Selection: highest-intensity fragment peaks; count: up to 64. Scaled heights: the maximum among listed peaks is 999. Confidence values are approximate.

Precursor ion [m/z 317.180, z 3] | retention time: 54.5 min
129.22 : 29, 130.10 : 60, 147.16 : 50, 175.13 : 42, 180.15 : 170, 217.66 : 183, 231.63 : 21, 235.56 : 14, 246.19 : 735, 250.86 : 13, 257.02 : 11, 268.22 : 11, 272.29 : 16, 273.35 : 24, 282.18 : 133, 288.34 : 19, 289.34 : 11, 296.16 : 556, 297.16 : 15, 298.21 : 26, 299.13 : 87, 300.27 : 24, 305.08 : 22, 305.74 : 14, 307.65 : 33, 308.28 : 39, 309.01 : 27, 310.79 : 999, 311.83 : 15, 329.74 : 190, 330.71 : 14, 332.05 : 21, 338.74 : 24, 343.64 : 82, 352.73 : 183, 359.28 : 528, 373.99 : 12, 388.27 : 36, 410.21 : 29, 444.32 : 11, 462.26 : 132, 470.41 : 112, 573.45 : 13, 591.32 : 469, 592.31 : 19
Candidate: KWFELAR (0.98)
Formula: C46H68N12O10 | Theoretical neutral mass: 948.5181 Da | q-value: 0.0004 | Protein match: Ferritin (BatF92_03190, A0A0P0EWR5) | Organism: Bacteroides thetaiotaomicron
Fragment annotation: {"246.19": "y2", "296.16": "b4²⁺", "359.28": "y3", "591.32": "b4", "352.73": "b5²⁺", "180.15": "y3²⁺", "462.26": "b3", "343.64": "b5-H2O²⁺", "175.13": "y1", "388.27": "b6²⁺", "298.21": "b2-NH3", "231.63": "b3²⁺", "592.31": "b4 13C"}

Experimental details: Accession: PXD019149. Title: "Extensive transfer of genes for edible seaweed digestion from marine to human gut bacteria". The sample derives from Bacteroides thetaiotaomicron. The sample: strain: 3731. The enzyme used for digestion was trypsin. These are CID spectra acquired on LTQ Orbitrap Classic. Fragment m/z values are accurate only to about 0.5.